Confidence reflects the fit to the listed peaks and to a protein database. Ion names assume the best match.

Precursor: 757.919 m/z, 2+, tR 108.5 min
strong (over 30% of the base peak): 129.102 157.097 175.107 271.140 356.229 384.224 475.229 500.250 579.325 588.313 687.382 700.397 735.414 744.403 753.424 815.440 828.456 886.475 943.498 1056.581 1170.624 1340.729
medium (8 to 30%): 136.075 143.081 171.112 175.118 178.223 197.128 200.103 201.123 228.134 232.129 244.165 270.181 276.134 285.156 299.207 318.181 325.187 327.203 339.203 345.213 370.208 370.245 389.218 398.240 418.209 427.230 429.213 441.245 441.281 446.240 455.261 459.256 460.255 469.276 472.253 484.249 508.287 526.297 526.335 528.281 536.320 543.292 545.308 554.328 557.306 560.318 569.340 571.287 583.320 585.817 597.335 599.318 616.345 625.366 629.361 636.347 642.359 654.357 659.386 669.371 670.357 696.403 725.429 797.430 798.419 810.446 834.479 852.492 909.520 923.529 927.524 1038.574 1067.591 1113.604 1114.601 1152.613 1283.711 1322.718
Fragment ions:
b2	143.081
y2-H2O	157.097
int GL	171.112
y2	175.107
int AQ	200.103
int VGA	228.134
y3	232.129
int GLV	270.181
b3	271.140
int QF	276.134
int GLGG	285.156
int FGL	318.181
y4-H2O	327.203
y4	345.213
b4	418.209
int QFGL	446.240
y6	459.256
b5	475.229
a6	560.318
b6-NH3	571.287
b6	588.313
y8	629.361
a7	659.386
b7-H2O	669.371
b7-NH3	670.357
b7	687.382
y9	700.397
b8	744.403
b9-H2O	797.430
b9-NH3	798.419
b9	815.440
y11	828.456
b10	886.475
y12	927.524
b11	943.498
b12-H2O	1038.574
b12	1056.581
b13	1113.604
b13 isotope	1114.601
b14-H2O	1152.613
b14	1170.624
b15	1283.711
b16-H2O	1322.718
b16	1340.729
Best hit: AAQFGLVGAAGLGGLGVG (confidence 0.99)
Modified residues: none
Theoretical neutral mass: 1513.8253 Da
Cleavages seen: 15 of 17
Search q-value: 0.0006
Protein: Elastin (ELN, P15502)
Protein positions: 698-715
Protein's organism: Homo sapiens
Precursor neutral mass: 1513.823 Da
Peptide ends: one end was not made by the enzyme
Order taken from the database: V17-G18

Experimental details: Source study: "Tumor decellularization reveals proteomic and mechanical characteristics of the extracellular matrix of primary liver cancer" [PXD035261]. The sample analysed here came from Homo sapiens. Enzymatic digestion was performed using trypsin. The instrument was Orbitrap Fusion Lumos, and the fragmentation method was HCD.